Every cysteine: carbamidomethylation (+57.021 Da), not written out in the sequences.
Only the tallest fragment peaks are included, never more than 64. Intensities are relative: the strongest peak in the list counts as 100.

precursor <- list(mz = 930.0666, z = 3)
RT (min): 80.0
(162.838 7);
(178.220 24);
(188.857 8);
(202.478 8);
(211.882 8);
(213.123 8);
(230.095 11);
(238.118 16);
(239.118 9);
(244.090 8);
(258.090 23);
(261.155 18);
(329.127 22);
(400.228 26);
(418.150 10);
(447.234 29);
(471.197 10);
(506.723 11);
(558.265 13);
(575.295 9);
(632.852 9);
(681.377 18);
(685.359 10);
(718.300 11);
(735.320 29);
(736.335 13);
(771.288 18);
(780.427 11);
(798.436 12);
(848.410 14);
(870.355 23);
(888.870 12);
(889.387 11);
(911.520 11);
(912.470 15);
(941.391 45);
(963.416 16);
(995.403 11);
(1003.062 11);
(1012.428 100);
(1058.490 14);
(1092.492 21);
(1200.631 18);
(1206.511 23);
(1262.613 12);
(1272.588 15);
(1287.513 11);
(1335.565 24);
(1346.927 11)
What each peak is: y2 +NK (261.155) | y3 +W (447.234) | y4 +Q (575.295) | y5 +C (735.320) | y6 +I (848.410) | y7 +D (963.416) | y8 +E (1092.492) | y9 +N (1206.511) | y10 +E (1335.565) | y14²⁺ (888.870) | b3 +CWA (418.150) | b6 +HSE (771.288) | b7 +V (870.355) | b8 +A (941.391) | b8²⁺ (471.197) | b9 +A (1012.428) | b9²⁺ (506.723) | y4-NH3 (558.265) | y5-NH3 (718.300) | internal PC-CO (230.095) | internal EN (244.090) | internal PC (258.090) | internal APC (329.127)
Ranking: {"CWAHSEVAAPCALENEDICQWNK": "99%"}
PTMs: only the fixed ones; Molecular formula: C118H174N34O39S3; Monoisotopic mass: 2787.1840 Da; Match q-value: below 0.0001; Observed mass: 2787.178 Da

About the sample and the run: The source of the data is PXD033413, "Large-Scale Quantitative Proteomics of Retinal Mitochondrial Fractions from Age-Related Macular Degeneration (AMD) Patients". Source species: Homo sapiens. Sample conditions: material: retinal pigment epithelium, organelle-enriched fraction; clinical group: early AMD (Minnesota Grading System stage 2). Protein digestion was performed with trypsin. Acquired on Orbitrap Fusion Lumos.